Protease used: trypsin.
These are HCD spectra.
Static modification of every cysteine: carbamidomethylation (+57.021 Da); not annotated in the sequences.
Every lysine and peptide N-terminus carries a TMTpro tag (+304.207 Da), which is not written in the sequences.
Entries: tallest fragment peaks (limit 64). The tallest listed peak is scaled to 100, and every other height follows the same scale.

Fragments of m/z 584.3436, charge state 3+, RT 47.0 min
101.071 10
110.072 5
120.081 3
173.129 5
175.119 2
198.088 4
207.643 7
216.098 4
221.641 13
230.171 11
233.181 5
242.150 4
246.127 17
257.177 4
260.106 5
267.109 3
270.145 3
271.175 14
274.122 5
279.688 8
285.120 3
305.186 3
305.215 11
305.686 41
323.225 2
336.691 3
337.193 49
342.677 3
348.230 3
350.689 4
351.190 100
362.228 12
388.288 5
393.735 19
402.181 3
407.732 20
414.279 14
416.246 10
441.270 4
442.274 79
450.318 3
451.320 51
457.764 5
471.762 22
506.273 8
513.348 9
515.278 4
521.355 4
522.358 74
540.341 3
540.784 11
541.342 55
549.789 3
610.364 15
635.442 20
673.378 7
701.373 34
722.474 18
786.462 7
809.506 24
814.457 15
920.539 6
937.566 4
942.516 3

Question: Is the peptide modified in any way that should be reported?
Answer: No modification to report.

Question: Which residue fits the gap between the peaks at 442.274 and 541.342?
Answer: The difference is 99.068, which corresponds to valine (V), residue mass 99.068.

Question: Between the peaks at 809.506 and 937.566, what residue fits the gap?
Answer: Delta = 128.060; match: glutamine (Q) (residue mass 128.059).

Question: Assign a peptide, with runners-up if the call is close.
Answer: HVCIQSSLAK, 99%

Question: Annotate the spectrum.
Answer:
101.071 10 Q immonium
110.072 5 H immonium
120.081 3 ?
173.129 5 ?
175.119 2 ?
198.088 4 internal QS-H2O
207.643 7 ?
216.098 4 internal QS
221.641 13 b1++
230.171 11 ?
233.181 5 ?
242.150 4 internal IQ
246.127 17 internal CI-CO
257.177 4 ?
260.106 5 internal VC
267.109 3 ?
270.145 3 ?
271.175 14 b2++
274.122 5 internal CI
279.688 8 ?
285.120 3 ?
305.186 3 ?
305.215 11 tag ion
305.686 41 ?
323.225 2 ?
336.691 3 ?
337.193 49 ?
342.677 3 ?
348.230 3 ?
350.689 4 ?
351.190 100 b3++
362.228 12 ?
388.288 5 ?
393.735 19 ?
402.181 3 internal CIQ
407.732 20 b4++
414.279 14 a1+
416.246 10 ?
441.270 4 ?
442.274 79 b1+
450.318 3 ?
451.320 51 y1+
457.764 5 ?
471.762 22 b5++
506.273 8 b6-H2O++
513.348 9 a2+
515.278 4 b6++
521.355 4 ?
522.358 74 y2+
540.341 3 ?
540.784 11 ?
541.342 55 b2+
549.789 3 b7-H2O++
610.364 15 ?
635.442 20 y3+
673.378 7 a3+
701.373 34 b3+
722.474 18 y4+
786.462 7 a4+
809.506 24 y5+
814.457 15 b4+
920.539 6 y6-NH3+
937.566 4 y6+
942.516 3 b5+

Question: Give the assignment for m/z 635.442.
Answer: mz=635.442; ion=y3+; description=the last 3 residues (LAK), charge 1+